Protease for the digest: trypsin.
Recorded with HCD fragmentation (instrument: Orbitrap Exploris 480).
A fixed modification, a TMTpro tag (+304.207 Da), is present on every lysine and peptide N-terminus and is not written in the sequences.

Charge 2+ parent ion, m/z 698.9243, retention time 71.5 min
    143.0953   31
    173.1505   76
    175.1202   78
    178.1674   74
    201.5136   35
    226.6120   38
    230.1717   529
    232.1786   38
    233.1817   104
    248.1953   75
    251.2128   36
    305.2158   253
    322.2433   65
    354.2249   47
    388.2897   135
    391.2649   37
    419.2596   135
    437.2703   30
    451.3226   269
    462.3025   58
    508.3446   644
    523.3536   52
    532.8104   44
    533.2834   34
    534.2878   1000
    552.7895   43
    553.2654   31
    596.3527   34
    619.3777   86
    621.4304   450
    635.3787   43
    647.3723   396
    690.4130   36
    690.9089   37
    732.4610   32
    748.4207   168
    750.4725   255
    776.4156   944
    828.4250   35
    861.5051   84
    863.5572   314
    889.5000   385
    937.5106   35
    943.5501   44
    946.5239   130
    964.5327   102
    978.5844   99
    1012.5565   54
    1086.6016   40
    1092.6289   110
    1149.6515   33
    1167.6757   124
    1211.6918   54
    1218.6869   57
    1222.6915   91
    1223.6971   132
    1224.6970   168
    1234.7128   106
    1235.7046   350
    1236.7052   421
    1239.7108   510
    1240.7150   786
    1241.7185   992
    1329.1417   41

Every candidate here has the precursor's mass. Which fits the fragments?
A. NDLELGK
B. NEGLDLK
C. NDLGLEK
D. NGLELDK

A, which is NDLELGK. Matching b and y ions: 12 for A, 4 for B, 8 for C and 4 for D.

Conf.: 99%
What each peak is: 305.2158 intact tag | 391.2649 a(1) | 419.2596 b(1) | 451.3226 y(1) | 508.3446 y(2) | 534.2878 b(2) | 619.3777 a(3) | 621.4304 y(3) | 647.3723 b(3) | 690.4130 precursor-NH3(2+) | 690.9089 precursor-NH3(2+) 13C | 732.4610 y(4)-H2O | 748.4207 a(4) | 750.4725 y(4) | 776.4156 b(4) | 861.5051 a(5) | 863.5572 y(5) | 889.5000 b(5) | 946.5239 b(6) | 978.5844 y(6)